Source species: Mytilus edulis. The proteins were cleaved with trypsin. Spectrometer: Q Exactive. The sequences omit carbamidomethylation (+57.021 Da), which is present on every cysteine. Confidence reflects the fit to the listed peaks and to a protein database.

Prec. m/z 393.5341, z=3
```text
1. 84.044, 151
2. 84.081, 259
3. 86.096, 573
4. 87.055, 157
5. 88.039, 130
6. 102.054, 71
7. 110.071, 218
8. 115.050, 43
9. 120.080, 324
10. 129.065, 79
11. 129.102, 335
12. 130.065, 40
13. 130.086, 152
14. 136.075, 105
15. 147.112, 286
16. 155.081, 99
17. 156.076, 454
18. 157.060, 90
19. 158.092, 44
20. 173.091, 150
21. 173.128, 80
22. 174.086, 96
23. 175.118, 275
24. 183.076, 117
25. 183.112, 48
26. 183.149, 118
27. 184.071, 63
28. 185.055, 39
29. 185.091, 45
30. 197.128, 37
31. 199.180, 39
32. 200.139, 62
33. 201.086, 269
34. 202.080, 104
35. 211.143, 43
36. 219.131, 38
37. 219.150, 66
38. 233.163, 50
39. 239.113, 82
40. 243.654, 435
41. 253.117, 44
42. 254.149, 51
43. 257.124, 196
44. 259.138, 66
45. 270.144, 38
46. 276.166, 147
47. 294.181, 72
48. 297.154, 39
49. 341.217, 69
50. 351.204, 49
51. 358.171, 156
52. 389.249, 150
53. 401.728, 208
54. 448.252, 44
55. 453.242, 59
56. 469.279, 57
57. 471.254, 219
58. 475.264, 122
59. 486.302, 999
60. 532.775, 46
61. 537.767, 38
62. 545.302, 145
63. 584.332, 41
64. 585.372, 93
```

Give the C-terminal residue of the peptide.
That is arginine (R).

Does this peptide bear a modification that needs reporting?
No.

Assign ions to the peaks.
175.118 -> y1; 448.252 -> y4; 545.302 -> y5; 351.204 -> y6^2; 401.728 -> y7^2; 475.264 -> y8^2; 532.775 -> y9^2; 158.092 -> y1-NH3; 87.055 -> a1; 202.080 -> a2; 88.039 -> imm(D); 120.080 -> imm(F)

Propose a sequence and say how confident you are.
NDFTRPSSVR
Confidence: firm

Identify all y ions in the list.
y1, y4, y5, y6, y7, y8 and y9.

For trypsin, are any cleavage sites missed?
Missed cleavages: none.